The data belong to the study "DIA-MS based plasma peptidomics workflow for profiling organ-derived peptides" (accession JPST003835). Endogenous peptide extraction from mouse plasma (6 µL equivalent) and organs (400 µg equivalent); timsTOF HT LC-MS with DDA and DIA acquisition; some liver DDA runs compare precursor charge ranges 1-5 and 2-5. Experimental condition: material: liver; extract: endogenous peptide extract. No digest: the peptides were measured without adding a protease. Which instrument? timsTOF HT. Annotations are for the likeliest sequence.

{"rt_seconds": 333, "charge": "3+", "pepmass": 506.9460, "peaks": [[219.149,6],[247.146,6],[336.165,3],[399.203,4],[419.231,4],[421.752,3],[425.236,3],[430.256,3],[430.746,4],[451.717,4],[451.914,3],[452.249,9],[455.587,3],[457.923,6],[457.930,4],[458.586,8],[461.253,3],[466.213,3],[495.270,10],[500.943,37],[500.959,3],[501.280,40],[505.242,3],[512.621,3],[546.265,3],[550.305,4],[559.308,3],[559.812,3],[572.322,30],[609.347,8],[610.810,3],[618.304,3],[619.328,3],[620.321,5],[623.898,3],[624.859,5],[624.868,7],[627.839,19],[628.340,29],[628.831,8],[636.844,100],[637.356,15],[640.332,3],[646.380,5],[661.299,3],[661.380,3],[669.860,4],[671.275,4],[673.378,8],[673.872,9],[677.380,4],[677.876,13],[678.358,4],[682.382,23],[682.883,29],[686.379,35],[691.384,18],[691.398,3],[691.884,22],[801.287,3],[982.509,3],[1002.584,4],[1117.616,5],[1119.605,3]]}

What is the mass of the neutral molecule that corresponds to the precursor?
From (m/z − 1.00728) × 3 we get 1517.816 Da.

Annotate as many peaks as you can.
399.203 = y3; 546.265 = y4; 572.322 = y9 2+; 636.844 = y10 2+; 686.379 = y11 2+; 457.923 = y11 3+; 247.146 = b2; 430.256 = b7 2+; 624.868 = b10 2+; 682.382 = b11 2+; 627.839 = y10-H2O 2+; 628.340 = y10-NH3 2+; 677.380 = y11-H2O 2+; 677.876 = y11-NH3 2+; 421.752 = b7-NH3 2+; 673.378 = b11-H2O 2+; 673.872 = b11-NH3 2+; 219.149 = a2; 500.943 = prec-H2O 3+; 461.253 = internal KANF; 505.242 = internal NFKD; 501.280 = prec-H2O 3+ isotope; 682.883 = b11 2+ isotope

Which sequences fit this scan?
FVEKRKANFKDH, probability 99%